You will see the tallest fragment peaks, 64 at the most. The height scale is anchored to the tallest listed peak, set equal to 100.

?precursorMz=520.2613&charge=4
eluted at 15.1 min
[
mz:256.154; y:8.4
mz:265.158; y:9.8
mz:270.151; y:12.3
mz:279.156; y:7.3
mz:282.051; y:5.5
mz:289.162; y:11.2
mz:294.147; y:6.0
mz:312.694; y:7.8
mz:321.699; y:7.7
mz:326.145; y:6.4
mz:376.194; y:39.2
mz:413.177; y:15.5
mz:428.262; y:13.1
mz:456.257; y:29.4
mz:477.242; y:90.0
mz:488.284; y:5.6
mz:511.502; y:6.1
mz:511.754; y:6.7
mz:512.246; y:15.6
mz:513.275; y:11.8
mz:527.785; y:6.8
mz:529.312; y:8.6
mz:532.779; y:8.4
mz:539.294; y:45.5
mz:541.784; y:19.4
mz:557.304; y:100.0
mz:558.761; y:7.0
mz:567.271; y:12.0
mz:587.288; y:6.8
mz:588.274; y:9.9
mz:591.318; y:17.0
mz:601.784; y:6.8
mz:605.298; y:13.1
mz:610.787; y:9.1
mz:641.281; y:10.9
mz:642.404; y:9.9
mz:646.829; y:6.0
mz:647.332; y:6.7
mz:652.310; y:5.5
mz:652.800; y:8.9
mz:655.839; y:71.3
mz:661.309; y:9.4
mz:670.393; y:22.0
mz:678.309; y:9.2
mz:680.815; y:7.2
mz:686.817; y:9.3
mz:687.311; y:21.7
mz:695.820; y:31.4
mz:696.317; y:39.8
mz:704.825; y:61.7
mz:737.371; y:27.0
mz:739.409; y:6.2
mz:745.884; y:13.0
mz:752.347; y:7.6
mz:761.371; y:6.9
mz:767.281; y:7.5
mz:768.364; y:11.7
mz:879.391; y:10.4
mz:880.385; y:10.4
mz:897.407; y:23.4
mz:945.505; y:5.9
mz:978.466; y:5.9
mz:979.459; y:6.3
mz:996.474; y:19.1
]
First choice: ERGITISTSHVEYQTSNR (confidence 99%)
Elemental formula: C86H140N28O32
Calculated mass: 2077.0188 Da
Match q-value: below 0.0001
Identified fragments:
mz,ion
270.151,b5-H2O^2
279.156,b5^2
289.162,y2
294.147,y5-H2O^2
326.145,b3-NH3
376.194,y3
413.177,STSH internal
428.262,a4
456.257,b4
477.242,y4
529.312,a5
532.779,b10-H2O^2
539.294,b5-H2O
541.784,b10^2
557.304,b5
558.761,y9-NH3^2
567.271,y9^2
587.288,y5-H2O
588.274,y5-NH3
591.318,b11^2
601.784,y10-H2O^2
605.298,y5
610.787,y10^2
646.829,b12-H2O^2
647.332,b12-NH3^2
652.310,y11-H2O^2
652.800,y11-NH3^2
655.839,b12^2
661.309,y11^2
670.393,b6
695.820,y12-H2O^2
696.317,y12-NH3^2
704.825,y12^2
737.371,b13^2
739.409,b7-H2O
761.371,y13^2
768.364,y6
879.391,y7-H2O
880.385,y7-NH3
897.407,y7
945.505,b9
978.466,y8-H2O
996.474,y8

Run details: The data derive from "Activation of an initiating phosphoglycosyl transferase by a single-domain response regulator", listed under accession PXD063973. Material from Myxococcus xanthus DK 1622 was analysed. Cells grown exponentially in 1% CTT broth; whole-cell SLS lysis, trypsin digest and DIA, or biotin labelling, streptavidin pull-down and on-bead digest with DDA; nanoLC C18, Orbitrap Exploris 480, HCD. Sample details: strain: DK1622 background; material: cells. The sample was digested using trypsin. Instrument = Orbitrap Exploris 480; fragmentation = HCD.